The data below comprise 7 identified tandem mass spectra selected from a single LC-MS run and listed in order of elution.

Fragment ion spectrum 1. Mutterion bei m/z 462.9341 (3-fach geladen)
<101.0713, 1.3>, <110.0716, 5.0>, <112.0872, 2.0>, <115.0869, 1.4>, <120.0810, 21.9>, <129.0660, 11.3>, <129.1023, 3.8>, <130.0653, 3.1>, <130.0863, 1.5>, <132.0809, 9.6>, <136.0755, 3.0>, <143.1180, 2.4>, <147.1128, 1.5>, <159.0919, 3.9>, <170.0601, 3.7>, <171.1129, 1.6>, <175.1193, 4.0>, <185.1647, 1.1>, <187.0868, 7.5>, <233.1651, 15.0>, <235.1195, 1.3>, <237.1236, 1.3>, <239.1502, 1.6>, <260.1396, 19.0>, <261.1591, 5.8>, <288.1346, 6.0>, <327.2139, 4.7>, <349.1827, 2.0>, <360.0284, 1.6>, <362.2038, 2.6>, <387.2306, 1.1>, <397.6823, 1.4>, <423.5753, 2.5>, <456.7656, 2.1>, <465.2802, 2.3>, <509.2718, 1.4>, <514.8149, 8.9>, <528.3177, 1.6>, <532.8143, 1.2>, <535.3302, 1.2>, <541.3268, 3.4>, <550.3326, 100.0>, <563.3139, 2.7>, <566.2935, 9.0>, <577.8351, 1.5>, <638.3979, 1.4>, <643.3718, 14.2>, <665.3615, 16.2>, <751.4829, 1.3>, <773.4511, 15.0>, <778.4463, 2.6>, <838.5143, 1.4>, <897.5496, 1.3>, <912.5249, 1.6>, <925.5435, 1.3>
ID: TWAVRPLTLSSR
Confidence: 99%
Lower-ranked matches: n/a
Fragment annotation: y10^2+ (550.3326), a2 (260.1396), y7 (773.4511), y11^2+ (643.3718), y9^2+ (514.8149), b2 (288.1346), AVR internal (327.2139), y1 (175.1193), imm. W (159.0919), y10-H2O^2+ (541.3268), y5 (563.3139), AV-CO internal (143.1180), y8^2+ (465.2802), y8-NH3^2+ (456.7656), imm. R-NH3 (112.0872), y3 (349.1827), AV internal (171.1129), y8-NH3 (912.5249), y7^2+ (387.2306)

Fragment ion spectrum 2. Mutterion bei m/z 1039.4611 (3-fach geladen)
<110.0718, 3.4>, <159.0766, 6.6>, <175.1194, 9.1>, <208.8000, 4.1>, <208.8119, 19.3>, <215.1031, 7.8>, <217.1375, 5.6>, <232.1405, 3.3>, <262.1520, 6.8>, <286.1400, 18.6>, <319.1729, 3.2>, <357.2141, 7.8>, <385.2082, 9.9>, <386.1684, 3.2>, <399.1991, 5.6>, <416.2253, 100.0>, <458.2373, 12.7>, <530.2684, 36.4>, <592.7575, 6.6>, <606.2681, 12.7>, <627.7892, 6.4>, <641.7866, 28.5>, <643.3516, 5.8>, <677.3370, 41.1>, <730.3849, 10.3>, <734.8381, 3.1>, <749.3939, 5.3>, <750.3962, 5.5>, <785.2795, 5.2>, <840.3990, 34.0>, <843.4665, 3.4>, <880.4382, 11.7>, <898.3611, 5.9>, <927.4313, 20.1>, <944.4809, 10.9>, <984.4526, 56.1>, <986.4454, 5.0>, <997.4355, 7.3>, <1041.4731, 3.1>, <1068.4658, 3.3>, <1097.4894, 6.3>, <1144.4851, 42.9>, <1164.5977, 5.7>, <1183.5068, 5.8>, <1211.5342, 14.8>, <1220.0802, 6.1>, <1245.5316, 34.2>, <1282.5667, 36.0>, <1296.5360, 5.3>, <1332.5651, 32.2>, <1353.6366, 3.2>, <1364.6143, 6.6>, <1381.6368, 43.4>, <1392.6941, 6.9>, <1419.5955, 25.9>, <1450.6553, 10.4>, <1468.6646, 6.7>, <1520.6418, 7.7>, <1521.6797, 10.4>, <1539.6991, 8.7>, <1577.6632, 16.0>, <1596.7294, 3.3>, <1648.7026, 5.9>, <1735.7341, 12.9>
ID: VDAVINHMC[+57.0215]GNAVSAGTSSTC[+57.0215]GSYFNPGSR
Confidence: 99%
Lower-ranked matches: n/a
Fragment annotation: y4 (416.2253), y9 (984.4526), b13 (1381.6368), y10 (1144.4851), y6 (677.3370), y5 (530.2684), b12 (1282.5667), y11 (1245.5316), y7 (840.3990), y12 (1332.5651), b12^2+ (641.7866), y13 (1419.5955), y8 (927.4313), b3 (286.1400), y15 (1577.6632), b11 (1211.5342), y17 (1735.7341), b11^2+ (606.2681), b8 (880.4382), b14-H2O (1450.6553), b4 (385.2082), y1 (175.1194), b15 (1539.6991), a4 (357.2141), b2 (215.1031), y14 (1520.6418), y2 (262.1520), b14 (1468.6646), SA internal (159.0766), b13-NH3 (1364.6143), b10 (1097.4894), y16 (1648.7026), y4-NH3 (399.1991), b7 (749.3939), imm. H (110.0718), b16 (1596.7294), y3 (319.1729), a13 (1353.6366), b14^2+ (734.8381)

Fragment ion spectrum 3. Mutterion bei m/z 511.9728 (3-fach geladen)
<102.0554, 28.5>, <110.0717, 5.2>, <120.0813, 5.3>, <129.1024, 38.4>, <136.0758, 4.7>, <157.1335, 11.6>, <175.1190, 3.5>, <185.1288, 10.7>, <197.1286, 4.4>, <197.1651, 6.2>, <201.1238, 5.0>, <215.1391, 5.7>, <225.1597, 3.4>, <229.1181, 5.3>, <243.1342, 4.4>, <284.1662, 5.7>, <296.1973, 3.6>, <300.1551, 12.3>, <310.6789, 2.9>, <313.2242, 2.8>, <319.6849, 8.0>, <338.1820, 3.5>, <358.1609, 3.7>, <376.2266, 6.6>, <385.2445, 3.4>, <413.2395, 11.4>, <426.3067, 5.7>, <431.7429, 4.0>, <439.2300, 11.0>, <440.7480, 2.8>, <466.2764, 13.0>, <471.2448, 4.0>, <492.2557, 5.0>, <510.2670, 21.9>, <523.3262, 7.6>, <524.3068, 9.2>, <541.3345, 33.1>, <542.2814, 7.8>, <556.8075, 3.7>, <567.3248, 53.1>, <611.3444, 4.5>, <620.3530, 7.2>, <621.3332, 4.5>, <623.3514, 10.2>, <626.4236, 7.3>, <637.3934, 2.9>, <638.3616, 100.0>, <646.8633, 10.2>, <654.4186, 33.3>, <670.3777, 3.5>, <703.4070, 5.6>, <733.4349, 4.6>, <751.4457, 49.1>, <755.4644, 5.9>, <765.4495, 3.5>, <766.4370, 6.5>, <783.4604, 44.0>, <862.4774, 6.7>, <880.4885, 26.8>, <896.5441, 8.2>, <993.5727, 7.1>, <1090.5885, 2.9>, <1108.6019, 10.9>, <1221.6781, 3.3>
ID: KLALDIEIATYRK
Confidence: 99%
Lower-ranked matches: n/a
Fragment annotation: y5 (638.3616), y4 (567.3248), y6 (751.4457), b7 (783.4604), y1-H2O (129.1024), b6 (654.4186), b5 (541.3345), imm. E (102.0554), y7 (880.4885), y3 (466.2764), ALD internal (300.1551), LA-CO internal (157.1335), LALD internal (413.2395), y9 (1108.6019), LA internal (185.1288), y11^2+ (646.8633), b5-NH3 (524.3068), b8 (896.5441), y5^2+ (319.6849), b5-H2O (523.3262), a6 (626.4236), y5-H2O (620.3530), y8 (993.5727), y7-H2O (862.4774), y6^2+ (376.2266), b7-NH3 (766.4370), a7 (755.4644), y4^2+ (284.1662), b4 (426.3067), IE-CO internal (215.1391), y12^2+ (703.4070), LD internal (229.1181), ATYR internal (492.2557), LD-CO internal (201.1238), imm. Y (136.0758), y6-H2O (733.4349), y5-NH3 (621.3332), y10^2+ (611.3444), IE internal (243.1342), y7-H2O^2+ (431.7429), LDIE internal (471.2448), DIE internal (358.1609), b3-NH3 (296.1973), b7-H2O (765.4495), b2-NH3 (225.1597), y10 (1221.6781), b6-NH3 (637.3934), y5-H2O^2+ (310.6789), y9-H2O (1090.5885), b3 (313.2242), y7^2+ (440.7480)

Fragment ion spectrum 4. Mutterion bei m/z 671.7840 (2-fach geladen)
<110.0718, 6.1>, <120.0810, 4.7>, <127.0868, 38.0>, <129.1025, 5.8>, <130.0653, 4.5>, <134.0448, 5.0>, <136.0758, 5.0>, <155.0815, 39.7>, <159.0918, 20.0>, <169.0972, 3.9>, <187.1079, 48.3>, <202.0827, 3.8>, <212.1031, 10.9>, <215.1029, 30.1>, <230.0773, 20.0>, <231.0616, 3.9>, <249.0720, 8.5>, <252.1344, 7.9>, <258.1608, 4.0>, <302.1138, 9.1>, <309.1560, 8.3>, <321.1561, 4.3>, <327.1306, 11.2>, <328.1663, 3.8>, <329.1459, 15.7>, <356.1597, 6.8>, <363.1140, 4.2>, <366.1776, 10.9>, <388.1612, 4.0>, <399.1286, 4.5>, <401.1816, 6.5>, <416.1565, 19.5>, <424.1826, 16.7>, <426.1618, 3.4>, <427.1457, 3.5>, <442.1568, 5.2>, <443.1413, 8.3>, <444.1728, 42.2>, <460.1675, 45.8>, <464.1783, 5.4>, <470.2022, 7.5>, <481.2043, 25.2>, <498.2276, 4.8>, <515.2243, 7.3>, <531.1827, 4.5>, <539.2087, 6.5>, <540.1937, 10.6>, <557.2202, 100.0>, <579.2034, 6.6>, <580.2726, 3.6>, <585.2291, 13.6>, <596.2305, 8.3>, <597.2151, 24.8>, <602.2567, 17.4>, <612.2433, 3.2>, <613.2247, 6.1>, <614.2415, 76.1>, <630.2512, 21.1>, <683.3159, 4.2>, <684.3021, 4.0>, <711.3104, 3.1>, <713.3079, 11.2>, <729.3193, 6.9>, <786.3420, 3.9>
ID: DVNDWVGPPNDN[+0.9840]
Confidence: 85%
Lower-ranked matches: DVNDWVGPPN[+0.9840]DN [10%]
The doubt is over which residue is modified.
Fragment annotation (first sequence): y5 (557.2202), y6 (614.2415), a2 (187.1079), y4 (460.1675), b4 (444.1728), GP internal (155.0815), GP-CO internal (127.0868), b2 (215.1029), y6-NH3 (597.2151), b5 (630.2512), ND internal (230.0773), imm. W (159.0918), NDW internal (416.1565), a5 (602.2567), PPND internal (424.1826), b3 (329.1459), PND internal (327.1306), y7 (713.3079), PN internal (212.1031), GPPN internal (366.1776), y5-NH3 (540.1937), DW internal (302.1138), y2 (249.0720), y4-NH3 (443.1413), y6-H2O (596.2305), PPN internal (309.1560), GPP internal (252.1344), VNDW internal (515.2243), b6 (729.3193), DWV internal (401.1816), y5-H2O (539.2087), b5-NH3 (613.2247), y4-H2O (442.1568), y1 (134.0448), y3 (363.1140), y2-H2O (231.0616), b7 (786.3420), ND-CO internal (202.0827), b4-NH3 (427.1457), b4-H2O (426.1618), b5-H2O (612.2433), b6-H2O (711.3104)

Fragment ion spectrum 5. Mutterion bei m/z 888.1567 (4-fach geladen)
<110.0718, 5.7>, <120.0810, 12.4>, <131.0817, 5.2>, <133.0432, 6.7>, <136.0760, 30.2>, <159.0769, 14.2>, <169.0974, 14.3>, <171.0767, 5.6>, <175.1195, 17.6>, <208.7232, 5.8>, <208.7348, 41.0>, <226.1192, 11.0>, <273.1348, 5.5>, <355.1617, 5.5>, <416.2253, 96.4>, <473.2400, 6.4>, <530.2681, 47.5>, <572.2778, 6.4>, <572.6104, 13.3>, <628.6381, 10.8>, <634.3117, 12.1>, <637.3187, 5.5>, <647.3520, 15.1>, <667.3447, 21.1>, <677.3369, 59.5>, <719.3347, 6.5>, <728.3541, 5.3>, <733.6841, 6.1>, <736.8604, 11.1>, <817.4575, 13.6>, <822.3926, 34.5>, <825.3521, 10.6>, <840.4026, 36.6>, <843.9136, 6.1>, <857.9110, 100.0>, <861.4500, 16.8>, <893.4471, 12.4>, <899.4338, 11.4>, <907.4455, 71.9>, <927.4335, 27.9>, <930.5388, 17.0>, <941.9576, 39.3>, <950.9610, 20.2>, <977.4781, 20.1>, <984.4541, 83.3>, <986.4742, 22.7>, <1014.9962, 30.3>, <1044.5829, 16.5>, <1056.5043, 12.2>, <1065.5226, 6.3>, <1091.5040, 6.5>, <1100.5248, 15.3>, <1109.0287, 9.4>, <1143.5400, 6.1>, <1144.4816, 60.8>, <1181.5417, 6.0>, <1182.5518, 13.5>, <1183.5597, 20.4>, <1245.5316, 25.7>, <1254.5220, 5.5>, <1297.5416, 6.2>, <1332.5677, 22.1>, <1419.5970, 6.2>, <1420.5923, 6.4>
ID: RIYVDAVINHMC[+57.0215]GNAVSAGTSSTC[+57.0215]GSYFNPGSR isolated at M+1
Confidence: 90%
Lower-ranked matches: n/a
Fragment annotation: b15^2+ (857.9110), y4 (416.2253), y9 (984.4541), b16^2+ (907.4455), y10 (1144.4816), y6 (677.3369), y5 (530.2681), b17-H2O^2+ (941.9576), y7 (840.4026), b14^2+ (822.3926), b19^2+ (1014.9962), imm. Y (136.0760), y8 (927.4335), y11 (1245.5316), b18^2+ (986.4742), y12 (1332.5677), b17^2+ (950.9610), b18-H2O^2+ (977.4781), y1 (175.1195), b8 (930.5388), b9 (1044.5829), b21-NH3^2+ (1100.5248), b5 (647.3520), SA internal (159.0769), b7 (817.4575), b15^3+ isotope (572.6104), imm. F (120.0810), b20-H2O^2+ (1056.5043), b17^3+ (634.3117), b12^2+ (736.8604), b21^2+ (1109.0287), imm. C(cam) (133.0432), y13 isotope (1420.5923), b15^3+ (572.2778), b20^2+ (1065.5226), y13 (1419.5970), b22-H2O^2+ (1143.5400), imm. H (110.0718), b12-NH3^2+ (728.3541), SA-CO internal (131.0817)

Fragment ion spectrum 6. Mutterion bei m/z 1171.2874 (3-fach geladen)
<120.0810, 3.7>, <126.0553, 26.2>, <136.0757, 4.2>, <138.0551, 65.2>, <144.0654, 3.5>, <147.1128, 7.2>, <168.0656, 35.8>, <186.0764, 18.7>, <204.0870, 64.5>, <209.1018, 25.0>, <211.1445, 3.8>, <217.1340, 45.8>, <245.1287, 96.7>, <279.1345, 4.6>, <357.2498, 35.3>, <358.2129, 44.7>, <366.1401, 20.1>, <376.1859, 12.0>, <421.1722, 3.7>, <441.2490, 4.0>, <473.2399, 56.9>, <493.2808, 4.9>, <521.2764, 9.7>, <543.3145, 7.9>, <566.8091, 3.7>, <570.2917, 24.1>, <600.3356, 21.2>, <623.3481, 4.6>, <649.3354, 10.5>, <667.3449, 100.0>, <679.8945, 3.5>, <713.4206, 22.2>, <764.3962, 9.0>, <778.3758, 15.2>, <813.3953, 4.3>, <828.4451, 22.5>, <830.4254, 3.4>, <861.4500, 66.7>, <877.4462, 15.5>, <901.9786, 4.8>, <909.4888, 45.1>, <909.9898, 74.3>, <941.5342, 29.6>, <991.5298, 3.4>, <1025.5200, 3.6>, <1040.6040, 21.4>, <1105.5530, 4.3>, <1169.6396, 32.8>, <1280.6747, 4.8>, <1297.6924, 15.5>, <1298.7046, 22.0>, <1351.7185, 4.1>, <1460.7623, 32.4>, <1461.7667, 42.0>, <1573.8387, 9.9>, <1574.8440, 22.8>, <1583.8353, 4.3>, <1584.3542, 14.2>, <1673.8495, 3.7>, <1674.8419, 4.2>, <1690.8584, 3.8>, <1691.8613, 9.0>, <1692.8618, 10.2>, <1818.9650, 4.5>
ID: KLHNLNSNWFPAGSKPFIYQEVIDLGGEPIK
Confidence: 90%
Lower-ranked matches: n/a
Fragment annotation: b11-H2O^2+ (667.3449), y16^2+ isotope (909.9898), y16^2+ (909.4888), PFI internal (358.2129), y13 isotope (1461.7667), y3 (357.2498), y11 (1169.6396), y13 (1460.7623), y9 (941.5342), y8 (828.4451), y7 (713.4206), y12 isotope (1298.7046), y10 (1040.6040), y6 (600.3356), y12 (1297.6924), PFIYQE internal (778.3758), PFIYQ internal (649.3354), y14 (1573.8387), PFIY internal (521.2764), y5 (543.3145), y1 (147.1128), y12-NH3 (1280.6747), imm. Y (136.0757), b30-NH3^2+ (1674.8419), PAGSK internal (441.2490), YQE internal (421.1722), imm. F (120.0810)

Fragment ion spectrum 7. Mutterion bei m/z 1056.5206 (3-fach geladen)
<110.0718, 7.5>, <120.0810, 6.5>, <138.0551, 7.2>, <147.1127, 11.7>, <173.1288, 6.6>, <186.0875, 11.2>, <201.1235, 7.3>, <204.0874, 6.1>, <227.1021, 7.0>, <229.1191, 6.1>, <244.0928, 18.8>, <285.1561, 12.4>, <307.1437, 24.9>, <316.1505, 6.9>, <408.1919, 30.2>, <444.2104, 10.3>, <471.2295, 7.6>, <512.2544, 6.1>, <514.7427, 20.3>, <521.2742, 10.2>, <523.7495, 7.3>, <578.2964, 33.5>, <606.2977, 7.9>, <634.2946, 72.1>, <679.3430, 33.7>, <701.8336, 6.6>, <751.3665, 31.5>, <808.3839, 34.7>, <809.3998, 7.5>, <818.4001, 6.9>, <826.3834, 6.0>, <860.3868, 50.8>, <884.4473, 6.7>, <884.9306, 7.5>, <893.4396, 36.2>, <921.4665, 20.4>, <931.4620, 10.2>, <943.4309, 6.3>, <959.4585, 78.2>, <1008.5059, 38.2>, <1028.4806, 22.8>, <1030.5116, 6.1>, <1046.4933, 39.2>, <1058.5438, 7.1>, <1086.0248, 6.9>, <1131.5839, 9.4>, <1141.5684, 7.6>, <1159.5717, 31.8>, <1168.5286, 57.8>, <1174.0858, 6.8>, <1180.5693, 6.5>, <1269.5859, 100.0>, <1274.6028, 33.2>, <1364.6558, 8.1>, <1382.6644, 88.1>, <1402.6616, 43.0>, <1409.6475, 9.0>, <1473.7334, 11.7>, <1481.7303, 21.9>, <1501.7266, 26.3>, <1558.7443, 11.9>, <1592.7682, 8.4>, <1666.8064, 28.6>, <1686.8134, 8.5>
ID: RAENYPEVSIDQVGQVLTC[+57.0215]SLETGLTC[+57.0215]K
Confidence: 99%
Lower-ranked matches: n/a
Fragment annotation: y11 (1269.5859), y12 (1382.6644), b8 (959.4585), b5 (634.2946), y10 (1168.5286), b7 (860.3868), b12 (1402.6616), b9 (1046.4933), y9 (1008.5059), b16^2+ (893.4396), y7 (808.3839), y6 (679.3430), y5 (578.2964), b11 (1274.6028), b10 (1159.5717), b13^2+ (751.3665), y3 (408.1919), y15 (1666.8064), b13 (1501.7266), y2 (307.1437), b9-H2O (1028.4806), y13 (1481.7303), y8 (921.4665), b9-H2O^2+ (514.7427), EN internal (244.0928), QVG internal (285.1561), b14 (1558.7443), y1 (147.1127), a13 (1473.7334), GQ internal (186.0875), SIDQ internal (444.2104), y4 (521.2742), a8 (931.4620), a10 (1131.5839), b15 (1686.8134), y14-NH3 (1592.7682), y12-H2O (1364.6558), a5 (606.2977), b10-H2O (1141.5684), b4 (471.2295), b16-NH3^2+ (884.9306), SI internal (201.1235), b9^2+ (523.7495), PE internal (227.1021), EVS internal (316.1505), b16-H2O^2+ (884.4473), b12^2+ (701.8336), SI-CO internal (173.1288), b21^2+ (1180.5693), EV internal (229.1191)

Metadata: The sample is from Homo sapiens. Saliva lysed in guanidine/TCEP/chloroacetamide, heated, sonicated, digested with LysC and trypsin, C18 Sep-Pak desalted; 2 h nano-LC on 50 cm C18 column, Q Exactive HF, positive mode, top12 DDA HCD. Conditions of this sample: material: stimulated saliva; extract: LysC and trypsin digest; method: nano-LC C18 reversed phase, Q Exactive HF, top12 DDA HCD. The data were collected using HCD fragmentation.